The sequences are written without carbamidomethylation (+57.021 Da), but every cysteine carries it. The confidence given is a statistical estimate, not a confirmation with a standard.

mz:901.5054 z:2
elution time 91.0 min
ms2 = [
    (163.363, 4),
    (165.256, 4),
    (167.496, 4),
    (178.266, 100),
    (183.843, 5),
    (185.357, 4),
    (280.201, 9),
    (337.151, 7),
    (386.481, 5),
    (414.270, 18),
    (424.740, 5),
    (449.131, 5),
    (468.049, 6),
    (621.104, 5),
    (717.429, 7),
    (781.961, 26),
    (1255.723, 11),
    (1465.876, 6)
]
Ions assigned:
mz,ion
414.270,y4
1255.723,y13
1465.876,y15
781.961,y16²⁺
337.151,b3
Matches:
- [Gln->pyro-Glu]-QQPPLGPSSSLLSLPGLK (60%)

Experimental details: Sample details: organism: Papio (baboon). Cleavage enzyme: trypsin. Setup: Orbitrap Fusion Lumos, HCD.